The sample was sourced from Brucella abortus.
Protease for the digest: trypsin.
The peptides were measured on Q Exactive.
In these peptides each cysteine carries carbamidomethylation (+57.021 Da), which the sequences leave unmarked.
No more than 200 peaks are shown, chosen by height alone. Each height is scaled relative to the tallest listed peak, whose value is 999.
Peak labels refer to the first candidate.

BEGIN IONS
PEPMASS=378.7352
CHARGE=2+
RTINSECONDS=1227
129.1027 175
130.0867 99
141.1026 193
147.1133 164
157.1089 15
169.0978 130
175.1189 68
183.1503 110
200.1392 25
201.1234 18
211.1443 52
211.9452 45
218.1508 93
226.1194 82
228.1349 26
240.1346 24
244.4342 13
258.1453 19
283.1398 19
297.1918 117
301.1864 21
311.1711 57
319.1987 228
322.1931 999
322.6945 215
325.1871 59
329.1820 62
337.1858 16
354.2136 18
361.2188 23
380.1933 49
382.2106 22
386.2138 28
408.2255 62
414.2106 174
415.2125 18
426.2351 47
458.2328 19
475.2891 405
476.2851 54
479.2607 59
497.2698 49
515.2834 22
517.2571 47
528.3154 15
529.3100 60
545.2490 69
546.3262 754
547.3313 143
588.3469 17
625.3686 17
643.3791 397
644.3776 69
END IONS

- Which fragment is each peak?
  147.1133 [y1]; 218.1508 [y2]; 319.1987 [y3]; 475.2891 [y5]; 546.3262 [y6]; 643.3791 [y7]; 322.1931 [y7++]; 211.1443 [b2]; 129.1027 [y1-H2O]; 130.0867 [y1-NH3]; 200.1392 [y2-H2O]; 201.1234 [y2-NH3]; 301.1864 [y3-H2O]; 528.3154 [y6-H2O]; 625.3686 [y7-H2O]; 183.1503 [a2]; 141.1026 [internal-PA-CO]; 169.0978 [internal-PA]; 226.1194 [internal-PAG]; 228.1349 [internal-AGV]; 240.1346 [internal-GVT-H2O]; 258.1453 [internal-GVT]; 325.1871 [internal-PAGV]; 329.1820 [internal-AGVT]; 426.2351 [internal-PAGVT]; 497.2698 [internal-PAGVTA]; 322.6945 [y7++ M+1]; 547.3313 [y6 M+1]; 644.3776 [y7 M+1]

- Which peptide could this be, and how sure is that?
  LPAGVTAK (confidence 99%)

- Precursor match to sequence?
  The error is +2.3 ppm, given a calculated m/z of 378.7343.

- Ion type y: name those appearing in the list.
  y1, y2, y3, y5, y6 and y7.

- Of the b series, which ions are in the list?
  b2.